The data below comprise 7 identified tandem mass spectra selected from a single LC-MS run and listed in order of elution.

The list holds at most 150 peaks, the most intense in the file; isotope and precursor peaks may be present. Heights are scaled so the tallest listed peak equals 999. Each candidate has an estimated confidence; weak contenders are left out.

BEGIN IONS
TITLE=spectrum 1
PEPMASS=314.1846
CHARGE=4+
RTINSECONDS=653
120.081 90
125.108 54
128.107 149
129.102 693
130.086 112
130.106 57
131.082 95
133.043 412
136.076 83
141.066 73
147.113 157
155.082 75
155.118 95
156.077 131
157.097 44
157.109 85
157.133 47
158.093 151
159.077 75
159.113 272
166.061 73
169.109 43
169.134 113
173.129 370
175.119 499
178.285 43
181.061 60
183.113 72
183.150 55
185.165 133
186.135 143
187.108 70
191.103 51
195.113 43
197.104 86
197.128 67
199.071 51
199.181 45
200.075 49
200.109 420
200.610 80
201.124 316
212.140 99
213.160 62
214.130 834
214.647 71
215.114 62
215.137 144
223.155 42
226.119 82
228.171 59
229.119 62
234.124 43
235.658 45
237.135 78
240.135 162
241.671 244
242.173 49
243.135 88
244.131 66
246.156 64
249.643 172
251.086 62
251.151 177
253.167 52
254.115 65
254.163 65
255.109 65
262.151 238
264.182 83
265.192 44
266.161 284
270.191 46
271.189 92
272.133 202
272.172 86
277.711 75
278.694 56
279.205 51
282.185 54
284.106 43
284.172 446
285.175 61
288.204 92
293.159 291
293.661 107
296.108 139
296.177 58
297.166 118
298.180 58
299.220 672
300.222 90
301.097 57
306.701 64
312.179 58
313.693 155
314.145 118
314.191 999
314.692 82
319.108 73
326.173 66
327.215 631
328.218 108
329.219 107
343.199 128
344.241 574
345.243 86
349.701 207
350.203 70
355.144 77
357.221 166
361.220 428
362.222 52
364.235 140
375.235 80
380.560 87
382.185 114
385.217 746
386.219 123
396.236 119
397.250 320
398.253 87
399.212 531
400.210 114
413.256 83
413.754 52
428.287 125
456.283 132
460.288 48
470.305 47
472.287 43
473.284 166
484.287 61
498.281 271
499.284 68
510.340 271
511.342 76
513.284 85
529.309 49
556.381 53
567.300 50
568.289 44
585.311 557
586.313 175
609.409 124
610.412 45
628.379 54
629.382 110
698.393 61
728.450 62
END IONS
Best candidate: RGLC(cam)GTVLIHK
Est. probability: 99%
Mass error: +1.5 ppm | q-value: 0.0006
Peak identities: 129.102 -> y1-H2O, 130.086 -> y1-NH3, 130.106 -> y1-H2O 13C, 133.043 -> imm(C(cam)), 147.113 -> y1, 186.135 -> a2, 197.104 -> b2-NH3, 214.130 -> b2, 266.161 -> y2-H2O, 284.172 -> y2, 285.175 -> y2 13C, 299.220 -> a3, 300.222 -> a3 13C, 301.097 -> int(C(cam)GT-H2O), 319.108 -> int(C(cam)GT), 327.215 -> b3, 328.218 -> b3 13C, 364.235 -> int(LIH), 375.235 -> y7-H2O++, 510.340 -> y4, 511.342 -> y4 13C, 609.409 -> y5, 610.412 -> y5 13C

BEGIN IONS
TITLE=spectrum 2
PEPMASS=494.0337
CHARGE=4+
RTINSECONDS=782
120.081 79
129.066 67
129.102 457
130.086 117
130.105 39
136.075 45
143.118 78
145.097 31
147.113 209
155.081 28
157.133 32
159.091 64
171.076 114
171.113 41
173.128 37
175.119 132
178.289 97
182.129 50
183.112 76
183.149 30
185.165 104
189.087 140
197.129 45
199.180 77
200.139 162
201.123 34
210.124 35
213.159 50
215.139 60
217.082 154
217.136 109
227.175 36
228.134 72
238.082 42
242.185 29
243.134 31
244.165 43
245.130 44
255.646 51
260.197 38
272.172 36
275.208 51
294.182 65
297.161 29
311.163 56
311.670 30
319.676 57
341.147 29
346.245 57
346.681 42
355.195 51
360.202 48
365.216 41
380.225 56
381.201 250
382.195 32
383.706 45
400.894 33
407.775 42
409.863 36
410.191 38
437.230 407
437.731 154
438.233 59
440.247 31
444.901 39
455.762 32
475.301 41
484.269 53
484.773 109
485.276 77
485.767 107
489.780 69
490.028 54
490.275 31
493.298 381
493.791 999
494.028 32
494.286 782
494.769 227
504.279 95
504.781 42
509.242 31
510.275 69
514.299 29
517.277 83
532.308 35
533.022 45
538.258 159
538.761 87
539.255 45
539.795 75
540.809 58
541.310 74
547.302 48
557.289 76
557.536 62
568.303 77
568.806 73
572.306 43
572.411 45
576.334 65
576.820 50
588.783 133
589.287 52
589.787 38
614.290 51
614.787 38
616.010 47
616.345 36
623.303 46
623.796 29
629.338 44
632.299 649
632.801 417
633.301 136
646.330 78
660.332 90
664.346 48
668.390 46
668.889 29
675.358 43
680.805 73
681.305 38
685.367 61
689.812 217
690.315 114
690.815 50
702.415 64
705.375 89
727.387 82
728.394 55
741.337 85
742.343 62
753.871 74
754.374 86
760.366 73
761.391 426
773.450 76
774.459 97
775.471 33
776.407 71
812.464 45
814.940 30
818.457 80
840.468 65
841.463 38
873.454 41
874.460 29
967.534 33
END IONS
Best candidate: KLMHQAALLGHALQDAKK
Est. probability: 90%
Mass error: +0.8 ppm | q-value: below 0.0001
Peak identities: 129.102 -> y1-H2O, 130.086 -> y1-NH3, 130.105 -> y1-H2O 13C, 147.113 -> y1, 242.185 -> b2, 255.646 -> b4++, 275.208 -> y2, 311.163 -> b5-NH3++, 319.676 -> b5++, 346.245 -> y3, 346.681 -> b6-NH3++, 355.195 -> b6++, 382.195 -> b7-NH3++, 400.894 -> b11+++, 455.762 -> y8++, 484.269 -> y9++, 489.780 -> parent-NH3++++, 490.028 -> parent-NH3++++ 13C, 490.275 -> parent-NH3++++ 13C2, 532.308 -> b10++, 540.809 -> y10++, 541.310 -> y10++ 13C, 572.306 -> y5-NH3, 668.390 -> y13++, 668.889 -> y13++ 13C, 702.415 -> y6, 773.450 -> y7, 967.534 -> y9

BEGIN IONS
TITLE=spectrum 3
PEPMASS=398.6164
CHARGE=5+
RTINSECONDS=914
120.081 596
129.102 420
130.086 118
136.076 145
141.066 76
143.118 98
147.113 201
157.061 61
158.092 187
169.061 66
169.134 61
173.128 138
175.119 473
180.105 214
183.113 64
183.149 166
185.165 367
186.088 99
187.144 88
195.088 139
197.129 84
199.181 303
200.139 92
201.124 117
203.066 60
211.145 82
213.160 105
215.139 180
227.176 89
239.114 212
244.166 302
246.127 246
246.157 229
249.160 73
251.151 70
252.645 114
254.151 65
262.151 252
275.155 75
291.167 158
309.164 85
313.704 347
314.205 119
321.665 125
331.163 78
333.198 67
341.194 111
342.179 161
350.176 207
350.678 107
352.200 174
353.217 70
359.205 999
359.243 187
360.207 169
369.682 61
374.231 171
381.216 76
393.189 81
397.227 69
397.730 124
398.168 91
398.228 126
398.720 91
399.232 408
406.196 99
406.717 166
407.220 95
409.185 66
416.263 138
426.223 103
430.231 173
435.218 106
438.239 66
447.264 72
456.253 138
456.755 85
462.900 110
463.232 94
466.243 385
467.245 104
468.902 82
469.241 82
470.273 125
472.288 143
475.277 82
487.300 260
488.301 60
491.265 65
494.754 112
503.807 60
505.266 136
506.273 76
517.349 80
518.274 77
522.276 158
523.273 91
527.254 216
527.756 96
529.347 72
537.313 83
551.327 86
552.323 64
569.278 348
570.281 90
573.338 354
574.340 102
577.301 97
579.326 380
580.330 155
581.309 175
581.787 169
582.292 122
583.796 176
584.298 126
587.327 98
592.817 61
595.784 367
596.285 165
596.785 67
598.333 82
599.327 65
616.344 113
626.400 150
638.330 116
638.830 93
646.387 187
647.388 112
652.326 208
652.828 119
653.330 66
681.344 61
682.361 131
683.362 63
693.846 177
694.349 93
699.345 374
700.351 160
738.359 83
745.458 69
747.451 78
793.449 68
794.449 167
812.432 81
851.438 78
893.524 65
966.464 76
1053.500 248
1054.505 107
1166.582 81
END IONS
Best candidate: ISDLHRESIDHLTIPSR
Est. probability: 98%
Mass error: +0.8 ppm | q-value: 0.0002
Peak identities: 158.092 -> y1-NH3, 173.128 -> a2, 175.119 -> y1, 180.105 -> y3++, 183.113 -> b2-H2O, 201.124 -> b2, 262.151 -> y2, 341.194 -> y3-H2O, 342.179 -> y3-NH3, 352.200 -> int(HLT), 359.205 -> y3, 360.207 -> y3 13C, 426.223 -> b7++, 435.218 -> b11+++, 472.288 -> y4, 522.276 -> int(DLHR), 573.338 -> y5, 574.340 -> y5 13C, 583.796 -> b10++, 584.298 -> b10++ 13C, 652.326 -> b11++, 652.828 -> b11++ 13C, 653.330 -> b11++ 13C2, 851.438 -> b7, 1166.582 -> b10

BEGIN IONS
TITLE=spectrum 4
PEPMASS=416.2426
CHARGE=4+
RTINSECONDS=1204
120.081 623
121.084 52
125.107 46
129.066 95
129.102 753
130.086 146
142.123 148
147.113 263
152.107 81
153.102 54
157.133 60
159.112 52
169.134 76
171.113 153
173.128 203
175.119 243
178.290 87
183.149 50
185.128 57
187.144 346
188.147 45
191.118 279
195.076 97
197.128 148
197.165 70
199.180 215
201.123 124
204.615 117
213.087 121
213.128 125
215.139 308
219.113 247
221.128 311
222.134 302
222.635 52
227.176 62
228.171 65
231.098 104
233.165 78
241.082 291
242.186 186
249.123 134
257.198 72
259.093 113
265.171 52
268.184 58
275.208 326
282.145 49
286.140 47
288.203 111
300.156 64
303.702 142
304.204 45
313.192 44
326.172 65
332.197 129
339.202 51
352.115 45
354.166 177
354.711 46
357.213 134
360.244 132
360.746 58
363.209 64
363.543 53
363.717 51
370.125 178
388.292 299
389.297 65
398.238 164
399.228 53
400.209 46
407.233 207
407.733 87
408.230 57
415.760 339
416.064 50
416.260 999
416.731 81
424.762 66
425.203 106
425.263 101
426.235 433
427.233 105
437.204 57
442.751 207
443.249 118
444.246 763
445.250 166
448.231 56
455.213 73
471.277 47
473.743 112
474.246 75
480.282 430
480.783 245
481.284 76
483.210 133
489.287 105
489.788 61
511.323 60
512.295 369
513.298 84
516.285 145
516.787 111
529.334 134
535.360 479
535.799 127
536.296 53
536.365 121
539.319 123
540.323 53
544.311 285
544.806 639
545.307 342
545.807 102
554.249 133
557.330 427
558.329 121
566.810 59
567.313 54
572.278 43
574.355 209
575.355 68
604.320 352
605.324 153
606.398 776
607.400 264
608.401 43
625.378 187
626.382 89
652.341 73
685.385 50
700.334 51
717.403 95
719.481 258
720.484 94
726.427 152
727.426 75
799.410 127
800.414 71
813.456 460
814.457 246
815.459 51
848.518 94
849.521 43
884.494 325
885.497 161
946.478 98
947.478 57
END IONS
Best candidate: KVESLQEEIAFLKK
Est. probability: 99%
Mass error: +0.8 ppm | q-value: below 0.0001
Peak identities: 120.081 -> imm(F), 121.084 -> imm(F) 13C, 129.102 -> y1-H2O, 130.086 -> y1-NH3, 147.113 -> y1, 228.171 -> b2, 257.198 -> y2-H2O, 268.184 -> y4++, 275.208 -> y2, 303.702 -> y5++, 304.204 -> y5++ 13C, 332.197 -> int(IAF), 339.202 -> b3-H2O, 357.213 -> b3, 360.244 -> y6++, 360.746 -> y6++ 13C, 388.292 -> y3, 389.297 -> y3 13C, 424.762 -> y7++, 426.235 -> b4-H2O, 444.246 -> b4, 445.250 -> b4 13C, 480.282 -> y8-H2O++, 480.783 -> y8-H2O++ 13C, 481.284 -> y8-H2O++ 13C2, 489.287 -> y8++, 489.788 -> y8++ 13C, 529.334 -> a5, 535.360 -> y4, 536.365 -> y4 13C, 539.319 -> b5-H2O, 540.323 -> b5-H2O 13C, 544.311 -> y9-H2O++, 544.806 -> y9-NH3++, 545.307 -> y9-NH3++ 13C, 545.807 -> y9-NH3++ 13C2, 557.330 -> b5, 558.329 -> b5 13C, 606.398 -> y5, 607.400 -> y5 13C, 608.401 -> y5 13C2, 685.385 -> b6, 719.481 -> y6, 720.484 -> y6 13C, 848.518 -> y7, 849.521 -> y7 13C
Looks chimeric with: LTFASTLSHLR, charge 3, m/z 415.90; its peaks: 175.119 -> y1, 215.139 -> b2, 288.203 -> y2, 425.263 -> y3, 512.295 -> y4, 625.378 -> y5, 726.427 -> y6, 813.456 -> y7, 884.494 -> y8

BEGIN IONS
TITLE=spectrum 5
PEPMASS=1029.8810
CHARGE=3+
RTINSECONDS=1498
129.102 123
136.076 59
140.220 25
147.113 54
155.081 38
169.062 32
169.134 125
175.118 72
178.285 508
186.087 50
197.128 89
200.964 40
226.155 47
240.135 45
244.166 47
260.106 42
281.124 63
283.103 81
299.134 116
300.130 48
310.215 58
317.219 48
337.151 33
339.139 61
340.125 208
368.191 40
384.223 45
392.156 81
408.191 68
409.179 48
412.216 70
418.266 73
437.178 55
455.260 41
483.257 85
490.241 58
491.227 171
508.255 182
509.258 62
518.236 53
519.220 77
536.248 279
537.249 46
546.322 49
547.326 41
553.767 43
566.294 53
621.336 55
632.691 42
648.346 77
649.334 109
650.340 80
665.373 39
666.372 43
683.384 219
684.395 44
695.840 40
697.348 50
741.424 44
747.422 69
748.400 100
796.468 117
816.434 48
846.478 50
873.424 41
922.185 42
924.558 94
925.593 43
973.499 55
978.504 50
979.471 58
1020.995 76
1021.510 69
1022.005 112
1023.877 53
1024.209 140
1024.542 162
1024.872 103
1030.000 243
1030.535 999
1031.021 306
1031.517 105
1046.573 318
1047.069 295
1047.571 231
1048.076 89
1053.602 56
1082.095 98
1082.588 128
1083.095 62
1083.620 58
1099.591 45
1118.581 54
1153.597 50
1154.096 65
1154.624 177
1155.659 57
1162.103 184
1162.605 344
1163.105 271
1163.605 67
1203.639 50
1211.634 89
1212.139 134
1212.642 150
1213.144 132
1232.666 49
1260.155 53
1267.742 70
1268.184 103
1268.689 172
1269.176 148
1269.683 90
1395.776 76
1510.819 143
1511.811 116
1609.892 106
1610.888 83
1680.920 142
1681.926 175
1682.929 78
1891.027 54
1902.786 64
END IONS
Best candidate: QGNGPVLVC(cam)APSNIAVDQLTEKIHQTGLK
Est. probability: 99%
Mass error: +0.9 ppm | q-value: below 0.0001
Peak identities: 129.102 -> y1-H2O, 147.113 -> y1, 155.081 -> int(GP), 169.062 -> b2-NH3, 169.134 -> int(PV-CO), 186.087 -> b2, 197.128 -> int(PV), 260.106 -> int(VC(cam)), 281.124 -> int(PSN-H2O), 283.103 -> b3-NH3, 299.134 -> int(PSN), 300.130 -> b3, 310.215 -> int(PVL), 317.219 -> y3, 339.139 -> b4-H2O, 340.125 -> b4-NH3, 368.191 -> int(NGPV), 412.216 -> int(PSNI), 418.266 -> y4, 437.178 -> b5-NH3, 483.257 -> int(PSNIA), 536.248 -> b6-NH3, 537.249 -> b6-NH3 13C, 546.322 -> y5, 648.346 -> b7-H2O, 649.334 -> b7-NH3, 650.340 -> b7-NH3 13C, 665.373 -> y6-H2O, 683.384 -> y6, 747.422 -> b8-H2O, 748.400 -> b8-NH3, 796.468 -> y7, 924.558 -> y8, 979.471 -> b10-NH3, 1023.877 -> parent-H2O+++, 1024.209 -> parent-NH3+++, 1024.542 -> parent-NH3+++ 13C, 1024.872 -> parent-NH3+++ 13C2, 1046.573 -> y19++, 1047.069 -> y19++ 13C, 1047.571 -> y19++ 13C2, 1048.076 -> y19++ 13C3, 1053.602 -> y9, 1082.095 -> y20++, 1082.588 -> y20++ 13C, 1083.095 -> y20++ 13C2, 1153.597 -> y21-NH3++, 1154.096 -> y21-NH3++ 13C, 1162.103 -> y21++, 1162.605 -> y21++ 13C, 1163.105 -> y21++ 13C2, 1163.605 -> y21++ 13C3, 1211.634 -> y22++, 1212.139 -> y22++ 13C, 1212.642 -> y22++ 13C2, 1213.144 -> y22++ 13C3, 1267.742 -> y11, 1268.184 -> y23++, 1268.689 -> y23++ 13C, 1395.776 -> y12, 1510.819 -> y13, 1511.811 -> y13 13C, 1609.892 -> y14, 1610.888 -> y14 13C, 1680.920 -> y15, 1681.926 -> y15 13C, 1682.929 -> y15 13C2, 1891.027 -> y17-NH3

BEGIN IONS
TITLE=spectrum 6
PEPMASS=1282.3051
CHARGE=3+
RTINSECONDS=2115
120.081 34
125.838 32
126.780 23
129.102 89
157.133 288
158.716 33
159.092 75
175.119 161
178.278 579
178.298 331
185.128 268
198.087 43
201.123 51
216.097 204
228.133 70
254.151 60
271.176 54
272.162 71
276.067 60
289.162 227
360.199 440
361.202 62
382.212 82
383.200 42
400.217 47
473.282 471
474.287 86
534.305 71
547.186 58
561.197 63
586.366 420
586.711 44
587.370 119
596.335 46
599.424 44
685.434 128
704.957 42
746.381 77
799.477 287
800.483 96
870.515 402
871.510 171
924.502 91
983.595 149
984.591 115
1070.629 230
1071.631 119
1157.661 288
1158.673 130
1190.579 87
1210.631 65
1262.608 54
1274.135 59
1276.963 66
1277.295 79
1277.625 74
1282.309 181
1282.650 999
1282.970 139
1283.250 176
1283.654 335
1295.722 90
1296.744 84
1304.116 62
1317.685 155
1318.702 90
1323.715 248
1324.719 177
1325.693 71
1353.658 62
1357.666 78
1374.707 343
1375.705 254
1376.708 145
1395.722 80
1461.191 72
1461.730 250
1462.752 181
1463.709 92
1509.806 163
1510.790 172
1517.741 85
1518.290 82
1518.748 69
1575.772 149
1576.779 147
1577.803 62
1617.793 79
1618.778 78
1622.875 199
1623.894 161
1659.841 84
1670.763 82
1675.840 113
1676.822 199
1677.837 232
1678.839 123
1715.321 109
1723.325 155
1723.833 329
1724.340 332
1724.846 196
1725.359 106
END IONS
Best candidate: ALSQPDTVLRELWLGDC(cam)DVTNSGC(cam)SSLANVLLANR
Est. probability: 99%
Mass error: +1.3 ppm | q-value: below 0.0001
Peak identities: 157.133 -> a2, 159.092 -> imm(W), 175.119 -> y1, 185.128 -> b2, 198.087 -> int(SQ-H2O), 201.123 -> int(LS), 216.097 -> int(SQ), 254.151 -> b3-H2O, 272.162 -> b3, 289.162 -> y2, 360.199 -> y3, 361.202 -> y3 13C, 382.212 -> b4-H2O, 400.217 -> b4, 473.282 -> y4, 474.287 -> y4 13C, 586.366 -> y5, 587.370 -> y5 13C, 685.434 -> y6, 799.477 -> y7, 800.483 -> y7 13C, 870.515 -> y8, 871.510 -> y8 13C, 983.595 -> y9, 984.591 -> y9 13C, 1070.629 -> y10, 1071.631 -> y10 13C, 1157.661 -> y11, 1158.673 -> y11 13C, 1210.631 -> b11, 1282.309 -> parent+++, 1295.722 -> a12, 1317.685 -> y12, 1323.715 -> b12, 1324.719 -> b12 13C, 1374.707 -> y13, 1375.705 -> y13 13C, 1376.708 -> y13 13C2, 1461.730 -> y14, 1509.806 -> b13, 1575.772 -> y15, 1576.779 -> y15 13C, 1622.875 -> b14, 1676.822 -> y16, 1677.837 -> y16 13C, 1678.839 -> y16 13C2, 1723.325 -> y31++, 1723.833 -> y31++ 13C, 1724.340 -> y31++ 13C2, 1724.846 -> y31++ 13C3

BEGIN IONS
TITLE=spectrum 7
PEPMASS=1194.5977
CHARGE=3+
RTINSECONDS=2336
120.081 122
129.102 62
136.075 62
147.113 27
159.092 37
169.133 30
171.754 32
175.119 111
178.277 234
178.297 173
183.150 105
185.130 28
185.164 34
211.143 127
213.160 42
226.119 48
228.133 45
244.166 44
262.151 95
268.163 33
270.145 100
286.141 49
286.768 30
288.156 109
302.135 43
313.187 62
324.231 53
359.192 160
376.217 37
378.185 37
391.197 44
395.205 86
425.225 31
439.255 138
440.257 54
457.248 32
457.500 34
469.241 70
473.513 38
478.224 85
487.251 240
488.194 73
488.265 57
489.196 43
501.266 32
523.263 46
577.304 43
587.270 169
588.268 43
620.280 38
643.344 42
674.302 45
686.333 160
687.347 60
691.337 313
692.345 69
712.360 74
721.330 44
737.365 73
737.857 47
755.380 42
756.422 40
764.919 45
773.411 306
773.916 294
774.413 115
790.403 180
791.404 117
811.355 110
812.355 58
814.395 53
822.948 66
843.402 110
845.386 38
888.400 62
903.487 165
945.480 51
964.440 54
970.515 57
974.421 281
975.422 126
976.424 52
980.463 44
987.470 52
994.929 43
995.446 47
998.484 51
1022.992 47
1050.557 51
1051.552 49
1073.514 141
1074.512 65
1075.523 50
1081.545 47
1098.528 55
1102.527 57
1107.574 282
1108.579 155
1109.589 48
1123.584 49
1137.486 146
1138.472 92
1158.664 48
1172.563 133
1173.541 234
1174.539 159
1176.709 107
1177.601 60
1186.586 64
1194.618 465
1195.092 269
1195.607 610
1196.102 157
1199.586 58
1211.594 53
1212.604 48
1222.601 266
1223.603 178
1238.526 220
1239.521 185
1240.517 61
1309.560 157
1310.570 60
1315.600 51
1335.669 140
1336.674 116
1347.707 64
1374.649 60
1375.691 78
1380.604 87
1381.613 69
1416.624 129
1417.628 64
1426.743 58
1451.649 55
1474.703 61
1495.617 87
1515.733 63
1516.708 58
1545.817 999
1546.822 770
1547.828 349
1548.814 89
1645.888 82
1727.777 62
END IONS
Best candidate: SSLAQPQMMVVSDVADMFVPLLDGFLVNVSESR
Est. probability: 99%
Mass error: +2.7 ppm | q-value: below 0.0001
Peak identities: 120.081 -> imm(F), 175.119 -> y1, 183.150 -> int(PL-CO), 185.130 -> int(LA), 185.164 -> int(LV-CO), 211.143 -> int(PL), 213.160 -> int(LV), 226.119 -> int(QP), 262.151 -> y2, 270.145 -> b3-H2O, 286.141 -> int(DVA), 288.156 -> b3, 302.135 -> int(VSD), 313.187 -> int(LAQ), 359.192 -> b4, 378.185 -> int(MFV), 391.197 -> y3, 439.255 -> int(PLLD), 440.257 -> int(PLLD) 13C, 469.241 -> b5-H2O, 478.224 -> y4, 487.251 -> b5, 577.304 -> y5, 587.270 -> int(PQMMV), 588.268 -> int(PQMMV) 13C, 643.344 -> int(PLLDGF), 674.302 -> y6-NH3, 686.333 -> int(PQMMVV), 691.337 -> y6, 692.345 -> y6 13C, 712.360 -> b7, 773.411 -> y14++, 773.916 -> y14++ 13C, 774.413 -> y14++ 13C2, 790.403 -> y7, 791.404 -> y7 13C, 822.948 -> y15++, 843.402 -> b8, 903.487 -> y8, 1050.557 -> y9, 1051.552 -> y9 13C, 1073.514 -> b10, 1074.512 -> b10 13C, 1075.523 -> b10 13C2, 1107.574 -> y10, 1108.579 -> y10 13C, 1109.589 -> y10 13C2, 1172.563 -> b11, 1222.601 -> y11, 1223.603 -> y11 13C, 1335.669 -> y12, 1336.674 -> y12 13C, 1374.649 -> b13, 1545.817 -> y14, 1546.822 -> y14 13C, 1547.828 -> y14 13C2

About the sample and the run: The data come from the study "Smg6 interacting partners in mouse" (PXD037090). Taxonomy: Mus musculus. Experimental condition: material: chromatoid body from testis; genotype: Smg6 germ-cell conditional knockout (Ngn3-Cre); extract: DDX4 immunoprecipitation (chromatoid body isolation). The enzyme used for digestion was trypsin. Instrument: LTQ Orbitrap Elite; fragmentation: HCD.